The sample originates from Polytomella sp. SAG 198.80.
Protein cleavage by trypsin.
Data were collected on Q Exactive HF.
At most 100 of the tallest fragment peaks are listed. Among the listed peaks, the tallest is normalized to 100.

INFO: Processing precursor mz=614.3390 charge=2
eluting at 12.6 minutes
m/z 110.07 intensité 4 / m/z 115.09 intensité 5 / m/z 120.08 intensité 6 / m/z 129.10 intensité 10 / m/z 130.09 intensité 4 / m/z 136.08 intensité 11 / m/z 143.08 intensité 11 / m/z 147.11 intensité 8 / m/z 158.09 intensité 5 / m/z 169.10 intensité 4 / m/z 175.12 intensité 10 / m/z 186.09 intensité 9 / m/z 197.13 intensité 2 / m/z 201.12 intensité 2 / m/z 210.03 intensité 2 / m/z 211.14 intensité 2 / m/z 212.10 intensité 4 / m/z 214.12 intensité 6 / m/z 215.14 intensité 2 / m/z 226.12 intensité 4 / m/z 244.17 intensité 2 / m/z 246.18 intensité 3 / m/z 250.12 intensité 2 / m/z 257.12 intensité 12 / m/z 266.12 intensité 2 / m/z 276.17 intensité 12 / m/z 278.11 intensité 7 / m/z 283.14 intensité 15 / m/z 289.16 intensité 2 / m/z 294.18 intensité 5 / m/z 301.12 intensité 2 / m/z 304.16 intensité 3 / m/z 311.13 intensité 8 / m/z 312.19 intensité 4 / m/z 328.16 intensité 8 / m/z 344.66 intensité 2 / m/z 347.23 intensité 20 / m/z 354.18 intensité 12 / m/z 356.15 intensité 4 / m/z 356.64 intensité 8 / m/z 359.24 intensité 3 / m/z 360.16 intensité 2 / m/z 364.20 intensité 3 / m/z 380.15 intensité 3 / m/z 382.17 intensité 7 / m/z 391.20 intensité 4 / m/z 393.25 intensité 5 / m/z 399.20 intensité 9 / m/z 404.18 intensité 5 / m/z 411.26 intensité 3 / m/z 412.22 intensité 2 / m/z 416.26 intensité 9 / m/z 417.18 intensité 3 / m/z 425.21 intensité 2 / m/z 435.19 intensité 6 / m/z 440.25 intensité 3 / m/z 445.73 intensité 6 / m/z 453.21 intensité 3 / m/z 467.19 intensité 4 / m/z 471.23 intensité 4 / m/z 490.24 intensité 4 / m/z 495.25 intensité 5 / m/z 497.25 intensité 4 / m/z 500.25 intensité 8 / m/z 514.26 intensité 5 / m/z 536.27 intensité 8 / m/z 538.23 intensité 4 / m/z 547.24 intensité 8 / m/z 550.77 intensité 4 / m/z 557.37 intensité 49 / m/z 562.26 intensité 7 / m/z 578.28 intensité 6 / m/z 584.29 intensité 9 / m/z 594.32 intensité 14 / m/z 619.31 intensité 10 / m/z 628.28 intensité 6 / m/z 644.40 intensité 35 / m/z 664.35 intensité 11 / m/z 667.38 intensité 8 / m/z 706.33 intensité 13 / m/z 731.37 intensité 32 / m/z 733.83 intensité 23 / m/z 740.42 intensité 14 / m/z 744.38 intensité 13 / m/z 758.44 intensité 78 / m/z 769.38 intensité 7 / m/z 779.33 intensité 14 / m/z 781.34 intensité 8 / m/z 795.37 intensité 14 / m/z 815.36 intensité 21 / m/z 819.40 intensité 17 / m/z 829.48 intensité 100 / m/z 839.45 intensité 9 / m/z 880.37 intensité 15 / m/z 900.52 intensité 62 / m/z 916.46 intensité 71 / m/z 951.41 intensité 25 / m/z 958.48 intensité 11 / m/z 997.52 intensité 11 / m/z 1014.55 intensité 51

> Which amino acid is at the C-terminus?
Lysine, symbol K.

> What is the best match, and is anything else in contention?
AAANAANSPITVK
Certainty: 99%

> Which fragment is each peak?
115.09 → a2
129.10 → y1-H2O
130.09 → y1-NH3
143.08 → b2
147.11 → y1
158.09 → int(AN-CO)
186.09 → int(AN)
197.13 → int(IT-H2O)
201.12 → int(TV)
211.14 → int(PI)
214.12 → b3
215.14 → int(IT)
246.18 → y2
257.12 → int(AAN)
294.18 → int(PIT-H2O)
311.13 → b4-NH3
312.19 → int(PIT)
328.16 → b4
347.23 → y3
382.17 → b5-NH3
399.20 → b5
411.26 → int(PITV)
453.21 → b6-NH3
557.37 → y5
644.40 → y6
758.44 → y7
829.48 → y8
900.52 → y9
997.52 → y10-NH3
1014.55 → y10

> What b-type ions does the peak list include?
b2, b3, b4 and b5.

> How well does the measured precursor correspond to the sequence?
The theoretical m/z is 614.3382, which gives an error of +1.3 ppm.